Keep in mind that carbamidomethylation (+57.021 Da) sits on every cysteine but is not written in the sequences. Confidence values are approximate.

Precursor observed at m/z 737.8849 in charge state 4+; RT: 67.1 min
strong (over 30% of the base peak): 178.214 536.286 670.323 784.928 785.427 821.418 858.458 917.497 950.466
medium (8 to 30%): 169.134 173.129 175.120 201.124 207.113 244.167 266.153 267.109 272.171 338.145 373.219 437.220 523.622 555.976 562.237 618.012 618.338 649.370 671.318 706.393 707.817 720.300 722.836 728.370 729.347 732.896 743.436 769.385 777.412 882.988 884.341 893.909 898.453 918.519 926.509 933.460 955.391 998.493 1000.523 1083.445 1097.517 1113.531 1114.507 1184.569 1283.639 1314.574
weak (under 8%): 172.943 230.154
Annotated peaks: 173.129: a2; 175.120: y1; 201.124: b2; 230.154: TK internal; 266.153: PAP internal; 272.171: y2; 373.219: y3; 523.622: b14+++; 536.286: y4; 555.976: b15+++; 618.012: b17+++; 649.370: y5; 706.393: y6; 784.928: b14++; 785.427: b14++ 13C; 821.418: y7; 882.988: b16++; 917.497: b17-H2O++; 926.509: b17++; 950.466: y8; 1097.517: y9; 1184.569: y10; 1283.639: y11
Match: SLTKAVCKPVRCPAPVSFEN[Deamidated]GIYTPR (high, 99%)
Chemical formula: C130H210N36O38S2
Precursor mass error: +1.9 ppm
Backbone bonds with an ion: 13 of 25
Observed mass: 2947.510 Da
Stretches of unproven order: S1-L2, T3-A14

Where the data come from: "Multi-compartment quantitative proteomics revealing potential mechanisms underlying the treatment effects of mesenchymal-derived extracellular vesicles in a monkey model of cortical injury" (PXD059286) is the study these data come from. The sample was obtained from Macaca mulatta. The sample: material: depleted plasma; health: cortical injury of primary motor cortex; time: 14 days after injury (before second infusion). The enzyme used for digestion was trypsin. The spectra come from Orbitrap Fusion Lumos, and fragmentation was by HCD.